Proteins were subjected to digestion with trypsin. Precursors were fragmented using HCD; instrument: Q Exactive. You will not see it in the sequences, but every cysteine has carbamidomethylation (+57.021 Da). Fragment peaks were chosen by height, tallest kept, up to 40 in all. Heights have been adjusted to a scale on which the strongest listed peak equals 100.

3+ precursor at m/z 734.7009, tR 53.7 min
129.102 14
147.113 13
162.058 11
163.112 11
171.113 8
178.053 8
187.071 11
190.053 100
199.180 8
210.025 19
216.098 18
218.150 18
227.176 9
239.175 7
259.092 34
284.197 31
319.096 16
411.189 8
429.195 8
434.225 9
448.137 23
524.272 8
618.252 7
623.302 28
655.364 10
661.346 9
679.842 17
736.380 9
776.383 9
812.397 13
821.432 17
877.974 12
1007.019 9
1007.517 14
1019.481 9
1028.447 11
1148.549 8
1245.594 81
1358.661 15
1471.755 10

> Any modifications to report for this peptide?
Yes. Reportable: acetylation on the N-terminus and oxidation on M1.

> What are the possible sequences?
#1 [Acetyl]-M[Oxidation]EEIGIILPEKDDQVTDAK (prob. 99%)

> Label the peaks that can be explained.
{"129.10": "y1-H2O", "147.11": "y1", "162.06": "a1", "171.11": "internal-IG", "187.07": "internal-DA", "190.05": "b1", "199.18": "internal-II-CO", "218.15": "y2", "227.18": "internal-II", "259.09": "internal-EE", "284.20": "internal-IGI", "319.10": "b2", "429.20": "internal-EEIG", "434.23": "y4", "448.14": "b3", "618.25": "b5", "623.30": "y11++", "661.35": "y6", "679.84": "y12++", "736.38": "y13++", "776.38": "y7", "821.43": "y15++", "877.97": "y16++", "1007.02": "y18++", "1007.52": "y18++ 13C", "1019.48": "y9", "1148.55": "y10", "1245.59": "y11", "1358.66": "y12", "1471.76": "y13"}

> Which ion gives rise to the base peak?
m/z 190.053 represents b1, namely the first residue (M), charge 1+.

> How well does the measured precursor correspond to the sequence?
Theoretical m/z 734.6997; mass error +1.6 ppm.

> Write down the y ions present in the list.
y1, y2, y4, y6, y7, y9, y10, y11, y12, y13, y15, y16 and y18.

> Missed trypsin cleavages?
The chain stayed uncut after K11, which makes 1.